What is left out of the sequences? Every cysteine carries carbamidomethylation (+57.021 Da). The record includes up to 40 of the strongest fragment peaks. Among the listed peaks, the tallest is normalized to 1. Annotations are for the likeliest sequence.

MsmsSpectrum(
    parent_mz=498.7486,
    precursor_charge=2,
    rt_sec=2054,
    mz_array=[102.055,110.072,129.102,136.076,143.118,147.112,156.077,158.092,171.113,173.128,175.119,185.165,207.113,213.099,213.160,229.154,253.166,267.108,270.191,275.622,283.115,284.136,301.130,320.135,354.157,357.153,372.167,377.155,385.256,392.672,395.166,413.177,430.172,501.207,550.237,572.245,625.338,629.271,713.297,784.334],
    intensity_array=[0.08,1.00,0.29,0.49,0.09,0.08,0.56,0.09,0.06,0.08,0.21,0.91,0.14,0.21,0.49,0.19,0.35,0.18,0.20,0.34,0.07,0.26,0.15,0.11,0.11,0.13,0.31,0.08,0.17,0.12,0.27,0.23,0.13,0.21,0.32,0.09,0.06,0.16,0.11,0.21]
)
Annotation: 156.077 [y1+], 213.099 [y2+], 284.136 [y3+], 413.177 [y4+], 550.237 [y5+], 275.622 [y5++], 713.297 [y6+], 357.153 [y6++], 784.334 [y7+], 392.672 [y7++], 213.160 [b2+], 395.166 [y4-H2O+], 185.165 [a2+], 143.118 [int(VA-CO)], 171.113 [int(VA)], 267.108 [int(HE)], 301.130 [int(YH)], 372.167 [int(AYH)], 430.172 [int(YHE)], 501.207 [int(AYHE)], 102.055 [immonium E], 110.072 [immonium H], 136.076 [immonium Y]
Top hit: LVAYHEAGH
How sure: firm, 99%
Modifications: none | Chemical formula: C45H65N13O13 | Calculated monoisotopic mass: 995.4825 Da | Mass error: +0.2 ppm | Backbone bonds with an ion: 7 of 8 | Precursor neutral mass: 995.483 Da | Specificity: one end was not made by the enzyme | Residues whose order the peaks leave open: L1-V2

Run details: The sample material stems from Arabidopsis thaliana. The protein sample was treated with trypsin for digestion. Acquisition: HCD on Q Exactive Plus.